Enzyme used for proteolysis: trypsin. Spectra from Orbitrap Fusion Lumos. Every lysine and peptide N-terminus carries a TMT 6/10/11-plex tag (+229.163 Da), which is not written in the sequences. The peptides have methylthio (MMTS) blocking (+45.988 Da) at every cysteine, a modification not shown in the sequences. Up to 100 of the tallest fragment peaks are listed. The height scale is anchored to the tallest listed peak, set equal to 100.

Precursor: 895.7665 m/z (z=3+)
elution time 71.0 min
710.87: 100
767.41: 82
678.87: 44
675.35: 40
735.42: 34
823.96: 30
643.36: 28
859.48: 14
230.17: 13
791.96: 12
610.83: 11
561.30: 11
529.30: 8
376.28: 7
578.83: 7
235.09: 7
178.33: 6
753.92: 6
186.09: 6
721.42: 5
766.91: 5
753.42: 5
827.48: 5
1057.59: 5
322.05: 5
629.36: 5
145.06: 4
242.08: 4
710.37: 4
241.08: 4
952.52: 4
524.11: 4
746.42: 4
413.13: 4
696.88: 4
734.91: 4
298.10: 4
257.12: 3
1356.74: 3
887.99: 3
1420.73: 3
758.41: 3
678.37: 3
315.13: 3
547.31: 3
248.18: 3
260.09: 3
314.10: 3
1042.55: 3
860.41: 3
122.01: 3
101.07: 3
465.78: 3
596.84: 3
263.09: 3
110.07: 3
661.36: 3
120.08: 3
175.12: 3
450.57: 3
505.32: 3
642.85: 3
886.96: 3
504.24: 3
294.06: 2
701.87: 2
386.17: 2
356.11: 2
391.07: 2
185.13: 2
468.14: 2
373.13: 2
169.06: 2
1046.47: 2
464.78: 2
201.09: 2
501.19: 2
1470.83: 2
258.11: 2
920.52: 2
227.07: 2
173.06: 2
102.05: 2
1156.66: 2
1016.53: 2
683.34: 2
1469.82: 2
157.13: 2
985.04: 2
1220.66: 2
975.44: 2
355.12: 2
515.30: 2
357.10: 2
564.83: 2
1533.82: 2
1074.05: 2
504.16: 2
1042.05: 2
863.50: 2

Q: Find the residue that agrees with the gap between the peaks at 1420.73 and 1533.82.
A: Between the peaks lies a gap of 113.09, matching leucine or isoleucine (L/I), for which the residue mass is 113.08.

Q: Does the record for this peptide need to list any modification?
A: Yes, the peptide is modified: oxidation on M1.

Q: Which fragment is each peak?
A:
  863.50 b3
  561.30 b5 2+
  1220.66 b6
  610.83 b6 2+
  675.35 b7 2+
  1420.73 b8
  710.87 b8 2+
  1533.82 b9
  767.41 b9 2+
  823.96 b10 2+
  859.48 b11 2+
  887.99 b12 2+
  1016.53 b14 2+
  1074.05 b15 2+
  263.09 y2-H2O
  1057.59 b5-CH4SO
  1156.66 b6-CH4SO
  1356.74 b8-CH4SO
  701.87 b8-H2O 2+
  1469.82 b9-CH4SO
  758.41 b9-H2O 2+
  157.13 internal AL-CO
  185.13 internal AL
  186.09 internal GQ
  201.09 internal EA
  257.12 internal AGQ
  258.11 internal QE
  315.13 internal GQE
  355.12 internal QED-H2O
  373.13 internal QED
  386.17 internal AGQE
  101.07 imm(Q)
  102.05 imm(E)
  230.17 tag ion
  1470.83 b9-CH4SO isotope

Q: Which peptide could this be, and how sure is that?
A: M(+15.99)KEEEVEALLAGQEDSNGCI [very high]

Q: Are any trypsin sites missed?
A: The sequence shows 1: after K2.